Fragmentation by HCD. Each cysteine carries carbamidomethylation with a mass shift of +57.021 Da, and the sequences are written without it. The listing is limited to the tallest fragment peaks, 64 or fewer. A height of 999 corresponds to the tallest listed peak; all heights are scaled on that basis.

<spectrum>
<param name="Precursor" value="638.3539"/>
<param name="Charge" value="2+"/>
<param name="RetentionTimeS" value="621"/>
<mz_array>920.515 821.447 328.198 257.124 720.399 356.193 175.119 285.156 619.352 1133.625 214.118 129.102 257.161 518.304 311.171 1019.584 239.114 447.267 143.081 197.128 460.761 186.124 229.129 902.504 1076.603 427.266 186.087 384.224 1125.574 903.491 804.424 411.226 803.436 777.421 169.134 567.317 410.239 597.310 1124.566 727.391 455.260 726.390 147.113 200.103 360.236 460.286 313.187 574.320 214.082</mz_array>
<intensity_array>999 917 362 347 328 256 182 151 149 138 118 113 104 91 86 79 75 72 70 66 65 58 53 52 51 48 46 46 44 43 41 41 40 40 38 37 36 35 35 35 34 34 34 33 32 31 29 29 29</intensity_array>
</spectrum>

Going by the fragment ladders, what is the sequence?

Charge 2+ and m/z 638.3539 put the neutral mass of the precursor at 1274.693 Da.

y series read C-terminus first; origin at water plus a proton (19.018):
y1 175.119: +156.101 = R
y3 360.236: +185.117 = a gap consistent with G + K
y4 447.267: +87.031 = S
y5 518.304: +71.037 = A
y6 619.352: +101.048 = T
y7 720.399: +101.047 = T
y8 821.447: +101.048 = T
y9 920.515: +99.068 = V
y10 1019.584: +99.069 = V
y11 1076.603: +57.019 = G
y12 1133.625: +57.022 = G
The last y ion falls 142.08 short of MH+, which corresponds to tentatively A + A

b-ion series, N-terminus onward, starting at 1.007 (a proton):
b2 143.081: +142.074 = tentatively A + A
b3 200.103: +57.022 = G
b4 257.124: +57.021 = G
b5 356.193: +99.069 = V
b6 455.260: +99.067 = V

Together the steps give [142.074]GGVVTTTAS[185.117]R, with each open stretch written as its mass.

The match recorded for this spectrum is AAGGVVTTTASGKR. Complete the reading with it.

AA weighs 142.074, for the gap of 142.074.
GK weighs 185.116, for the gap of 185.117.
Calculated mass 1274.694 Da; observed 1274.693 Da.

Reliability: 0.99
Ions assigned: 175.119 = y1 +R; 360.236 = y3 +GK; 447.267 = y4 +S; 518.304 = y5 +A; 619.352 = y6 +T; 720.399 = y7 +T; 821.447 = y8 +T; 411.226 = y8 2+; 920.515 = y9 +V; 460.761 = y9 2+; 1019.584 = y10 +V; 1076.603 = y11 +G; 1133.625 = y12 +G; 567.317 = y12 2+; 143.081 = b2 +AA; 200.103 = b3 +G; 257.124 = b4 +G; 356.193 = b5 +V; 455.260 = b6 +V; 803.436 = y8-H2O; 804.424 = y8-NH3; 902.504 = y9-H2O; 903.491 = y9-NH3; 239.114 = b4-H2O; 229.129 = a4; 328.198 = a5; 427.266 = a6; 186.087 = internal-AGG; 186.124 = internal-GK; 214.118 = internal-GGV; 285.156 = internal-AGGV; 313.187 = internal-GGVV